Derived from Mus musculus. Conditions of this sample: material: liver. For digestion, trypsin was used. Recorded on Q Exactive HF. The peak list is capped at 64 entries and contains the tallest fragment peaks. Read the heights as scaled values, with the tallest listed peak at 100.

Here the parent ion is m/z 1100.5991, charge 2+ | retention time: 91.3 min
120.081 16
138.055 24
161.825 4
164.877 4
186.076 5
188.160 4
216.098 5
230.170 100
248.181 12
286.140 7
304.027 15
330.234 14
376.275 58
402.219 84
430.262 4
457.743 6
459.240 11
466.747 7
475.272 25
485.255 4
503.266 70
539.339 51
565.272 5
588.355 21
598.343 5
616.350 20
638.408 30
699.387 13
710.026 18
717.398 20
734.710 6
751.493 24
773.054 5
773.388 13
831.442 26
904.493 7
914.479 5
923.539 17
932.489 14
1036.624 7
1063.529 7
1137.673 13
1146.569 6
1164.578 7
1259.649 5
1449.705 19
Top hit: [+229.1629]-GDTITNTMTLGDIVYK[+229.1629]
ID confidence: 0.99
Modified residues: a TMT 6/10/11-plex tag on the N-terminus and a TMT 6/10/11-plex tag on K16 | Molecular formula: C91[13C]8H164N20[15N]2O31S | Bond coverage: 13 of 15 | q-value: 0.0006 | Source protein: Fatty acid-binding protein, liver (Fabp1, P12710) | Location: 106-121 | Precursor neutral mass: 2199.184 Da | Specificity: one end was not made by the enzyme | Residues the ladder does not order: G1-D2, G11-D12
Fragment ions: 376.275 -> y1 +K[+229.1629], 539.339 -> y2 +Y, 638.408 -> y3 +V, 751.493 -> y4 +I, 923.539 -> y6 +GD, 1036.624 -> y7 +L, 1137.673 -> y8 +T, 402.219 -> b2 +[+229.1629]-GD, 503.266 -> b3 +T, 616.350 -> b4 +I, 717.398 -> b5 +T, 831.442 -> b6 +N, 932.489 -> b7 +T, 1063.529 -> b8 +M, 1164.578 -> b9 +T, 1449.705 -> b12 +LGD, 485.255 -> b3-H2O, 598.343 -> b4-H2O, 699.387 -> b5-H2O, 914.479 -> b7-H2O, 1146.569 -> b9-H2O, 1259.649 -> b10-H2O, 475.272 -> a3, 588.355 -> a4, 904.493 -> a7, 216.098 -> internal-TN, 286.140 -> internal-LGD, 230.170 -> tag ion